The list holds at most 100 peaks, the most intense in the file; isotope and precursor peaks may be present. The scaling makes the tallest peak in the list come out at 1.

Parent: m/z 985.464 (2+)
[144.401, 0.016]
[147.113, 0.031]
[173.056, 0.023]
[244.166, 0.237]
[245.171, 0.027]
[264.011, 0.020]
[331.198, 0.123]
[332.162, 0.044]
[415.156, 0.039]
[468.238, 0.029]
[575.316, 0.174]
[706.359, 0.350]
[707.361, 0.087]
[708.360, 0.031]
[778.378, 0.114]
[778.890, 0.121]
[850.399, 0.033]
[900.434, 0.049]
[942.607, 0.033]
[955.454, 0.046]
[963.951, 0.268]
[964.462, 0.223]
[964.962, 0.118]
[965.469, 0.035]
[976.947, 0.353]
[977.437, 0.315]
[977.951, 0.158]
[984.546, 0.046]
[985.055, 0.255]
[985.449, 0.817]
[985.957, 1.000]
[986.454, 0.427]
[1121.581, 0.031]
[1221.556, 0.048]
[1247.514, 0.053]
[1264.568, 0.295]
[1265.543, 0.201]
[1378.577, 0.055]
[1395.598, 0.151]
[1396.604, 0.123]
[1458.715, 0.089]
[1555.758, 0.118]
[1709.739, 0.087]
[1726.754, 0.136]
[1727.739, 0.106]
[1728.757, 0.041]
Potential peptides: {"(+43.01)-EQNPPPARSEDMPFSPK": 0.90}
PTMs: carbamylation on the N-terminus; Molecular formula: C84H128N24O29S; Source protein: TP53-binding protein 1 (TP53BP1, Q12888); Observed mass: 1968.913 Da
Fragment annotation:
- y(1), 147.113
- b(1), 173.056
- y(2), 244.166
- y(2) iso1, 245.171
- y(3), 331.198
- PFS internal, 332.162
- b(3), 415.156
- y(5), 575.316
- y(6), 706.359
- y(6) iso1, 707.361
- y(6) iso2, 708.360
- y(14)(2+), 778.378
- p-NH3(2+), 976.947
- b(11)-NH3, 1247.514
- b(11), 1264.568
- b(12)-NH3, 1378.577
- b(12), 1395.598
- b(12) iso1, 1396.604
- y(13), 1458.715
- y(14), 1555.758
- b(15)-NH3, 1709.739
- b(15), 1726.754

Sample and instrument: The specimen is from Homo sapiens. Experimental condition: strain: U2OS; treatment: hydroxyurea; time: 24 h; extract: His10-SUMO-2 conjugate purification (denaturing). Proteolysis was carried out with trypsin. Ion dissociation was performed by HCD.